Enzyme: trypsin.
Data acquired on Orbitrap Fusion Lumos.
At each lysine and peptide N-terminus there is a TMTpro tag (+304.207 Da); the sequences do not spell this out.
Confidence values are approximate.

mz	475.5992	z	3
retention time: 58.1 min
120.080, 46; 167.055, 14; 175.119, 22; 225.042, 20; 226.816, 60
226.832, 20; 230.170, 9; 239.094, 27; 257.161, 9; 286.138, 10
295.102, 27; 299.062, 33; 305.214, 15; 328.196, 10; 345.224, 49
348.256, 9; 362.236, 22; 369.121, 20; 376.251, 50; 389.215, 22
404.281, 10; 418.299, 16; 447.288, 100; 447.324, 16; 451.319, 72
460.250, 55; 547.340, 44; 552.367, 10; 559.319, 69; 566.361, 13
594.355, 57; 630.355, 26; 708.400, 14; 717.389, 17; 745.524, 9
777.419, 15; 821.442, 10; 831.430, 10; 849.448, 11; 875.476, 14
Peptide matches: {"AAFNSAVDAVR": "firm"}
PTMs: only the fixed ones
Explained intensity: 56%
Bond coverage: 9 of 10
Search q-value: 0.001
Explained peaks:
120.080, 46 = Imm-F; 167.055, 14 = n/a; 175.119, 22 = y1; 225.042, 20 = n/a; 226.816, 60 = n/a
226.832, 20 = n/a; 230.170, 9 = n/a; 239.094, 27 = n/a; 257.161, 9 = y2-NH3; 286.138, 10 = internal AVD
295.102, 27 = n/a; 299.062, 33 = n/a; 305.214, 15 = tag ion; 328.196, 10 = y3-NH3; 345.224, 49 = y3
348.256, 9 = a1; 362.236, 22 = n/a; 369.121, 20 = n/a; 376.251, 50 = b1; 389.215, 22 = n/a
404.281, 10 = n/a; 418.299, 16 = n/a; 447.288, 100 = b2; 447.324, 16 = n/a; 451.319, 72 = n/a
460.250, 55 = y4; 547.340, 44 = n/a; 552.367, 10 = n/a; 559.319, 69 = y5; 566.361, 13 = a3
594.355, 57 = b3; 630.355, 26 = y6; 708.400, 14 = b4; 717.389, 17 = y7; 745.524, 9 = n/a
777.419, 15 = b5-H2O; 821.442, 10 = n/a; 831.430, 10 = y8; 849.448, 11 = b6-NH3; 875.476, 14 = n/a